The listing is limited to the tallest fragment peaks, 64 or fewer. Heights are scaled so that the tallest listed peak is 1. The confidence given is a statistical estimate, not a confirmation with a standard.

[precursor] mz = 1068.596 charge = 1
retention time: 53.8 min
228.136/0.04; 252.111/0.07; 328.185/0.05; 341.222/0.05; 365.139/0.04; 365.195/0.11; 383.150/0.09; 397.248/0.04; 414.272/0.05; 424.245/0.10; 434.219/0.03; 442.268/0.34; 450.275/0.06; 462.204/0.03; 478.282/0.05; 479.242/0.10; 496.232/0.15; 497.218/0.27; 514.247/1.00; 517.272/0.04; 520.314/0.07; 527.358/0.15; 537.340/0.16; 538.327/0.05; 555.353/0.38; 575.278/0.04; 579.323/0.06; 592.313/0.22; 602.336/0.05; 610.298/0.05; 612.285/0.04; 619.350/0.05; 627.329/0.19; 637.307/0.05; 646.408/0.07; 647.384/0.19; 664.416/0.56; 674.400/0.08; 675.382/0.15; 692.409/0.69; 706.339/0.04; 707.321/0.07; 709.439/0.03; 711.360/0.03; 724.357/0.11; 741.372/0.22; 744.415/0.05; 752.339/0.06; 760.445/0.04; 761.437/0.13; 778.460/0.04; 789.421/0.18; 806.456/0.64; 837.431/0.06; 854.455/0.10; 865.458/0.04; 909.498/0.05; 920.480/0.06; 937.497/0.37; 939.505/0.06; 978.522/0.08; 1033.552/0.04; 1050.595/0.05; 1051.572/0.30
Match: TLLNLHNMI (very high, 99%)
Modified residues: none
Formula: C47H81N13O13S
Monoisotopic mass: 1067.5798 Da
Matched intensity: 74%
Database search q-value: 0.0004
Source protein: Amino acid transporter heavy chain SLC3A1 (SLC3A1, Q07837)
Protein's organism: Homo sapiens
What each peak is:
228.136/0.04 internal LN; 252.111/0.07 internal HN; 328.185/0.05 ?; 341.222/0.05 internal LLN; 365.139/0.04 ?; 365.195/0.11 internal NLH; 383.150/0.09 internal HNM; 397.248/0.04 ?; 414.272/0.05 a4+; 424.245/0.10 ?; 434.219/0.03 ?; 442.268/0.34 b4+; 450.275/0.06 ?; 462.204/0.03 ?; 478.282/0.05 internal LNLH; 479.242/0.10 internal NLHN; 496.232/0.15 y4-H2O+; 497.218/0.27 y4-NH3+; 514.247/1.00 y4+; 517.272/0.04 ?; 520.314/0.07 ?; 527.358/0.15 a5+; 537.340/0.16 b5-H2O+; 538.327/0.05 b5-NH3+; 555.353/0.38 b5+; 575.278/0.04 ?; 579.323/0.06 ?; 592.313/0.22 ?; 602.336/0.05 ?; 610.298/0.05 ?; 612.285/0.04 ?; 619.350/0.05 ?; 627.329/0.19 y5+; 637.307/0.05 ?; 646.408/0.07 ?; 647.384/0.19 ?; 664.416/0.56 a6+; 674.400/0.08 b6-H2O+; 675.382/0.15 b6-NH3+; 692.409/0.69 b6+; 706.339/0.04 ?; 707.321/0.07 ?; 709.439/0.03 ?; 711.360/0.03 ?; 724.357/0.11 ?; 741.372/0.22 y6+; 744.415/0.05 ?; 752.339/0.06 ?; 760.445/0.04 ?; 761.437/0.13 ?; 778.460/0.04 a7+; 789.421/0.18 ?; 806.456/0.64 b7+; 837.431/0.06 y7-NH3+; 854.455/0.10 y7+; 865.458/0.04 ?; 909.498/0.05 a8+; 920.480/0.06 ?; 937.497/0.37 b8+; 939.505/0.06 ?; 978.522/0.08 ?; 1033.552/0.04 ?; 1050.595/0.05 ?; 1051.572/0.30 precursor-NH3+

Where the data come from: Biological source: Homo sapiens. Sample details: material: pancreatic islets; clinical group: non-diabetic donor; treatment: none (untreated); extract: HLA class I-bound peptides (W6/32 immunoprecipitation). Enzyme: none (no digestion step). Note that the instrument was timsTOF SCP.